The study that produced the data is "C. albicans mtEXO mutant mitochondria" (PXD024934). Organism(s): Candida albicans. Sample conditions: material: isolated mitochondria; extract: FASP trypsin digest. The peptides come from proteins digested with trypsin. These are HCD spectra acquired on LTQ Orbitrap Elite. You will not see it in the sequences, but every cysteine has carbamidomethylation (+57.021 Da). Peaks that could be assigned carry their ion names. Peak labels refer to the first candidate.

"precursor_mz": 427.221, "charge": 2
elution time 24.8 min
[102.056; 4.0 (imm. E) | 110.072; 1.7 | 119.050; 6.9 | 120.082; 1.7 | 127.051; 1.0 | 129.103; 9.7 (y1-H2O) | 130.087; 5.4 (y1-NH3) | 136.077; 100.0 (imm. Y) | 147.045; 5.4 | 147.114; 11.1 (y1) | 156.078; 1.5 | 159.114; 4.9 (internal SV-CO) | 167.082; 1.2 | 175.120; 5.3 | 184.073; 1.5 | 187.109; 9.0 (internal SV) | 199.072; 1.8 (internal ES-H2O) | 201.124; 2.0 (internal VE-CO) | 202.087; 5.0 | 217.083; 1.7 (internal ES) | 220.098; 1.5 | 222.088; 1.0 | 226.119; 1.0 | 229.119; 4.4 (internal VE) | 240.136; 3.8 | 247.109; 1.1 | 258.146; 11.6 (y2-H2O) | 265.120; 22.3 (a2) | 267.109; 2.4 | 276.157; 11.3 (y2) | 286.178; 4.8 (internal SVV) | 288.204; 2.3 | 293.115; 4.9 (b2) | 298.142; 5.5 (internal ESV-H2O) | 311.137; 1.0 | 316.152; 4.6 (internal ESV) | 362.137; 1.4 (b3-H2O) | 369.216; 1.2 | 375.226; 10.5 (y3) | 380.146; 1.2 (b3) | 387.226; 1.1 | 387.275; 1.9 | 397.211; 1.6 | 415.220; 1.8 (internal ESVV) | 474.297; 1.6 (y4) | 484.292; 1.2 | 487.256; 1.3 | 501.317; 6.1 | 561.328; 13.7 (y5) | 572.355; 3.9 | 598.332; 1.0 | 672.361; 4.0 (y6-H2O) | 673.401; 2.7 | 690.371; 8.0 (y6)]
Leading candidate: YESVVEK [99%]
Mods: none | Elemental formula: C38H60N8O14 | Theoretical neutral mass: 852.4229 Da | Explained intensity: 79% | Cleavages seen: 6 of 6 | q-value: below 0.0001 | Protein match: Large ribosomal subunit protein uL13 (RPL16A, Q5AB87) | Observed mass: 852.427 Da | Residues whose order the peaks leave open: none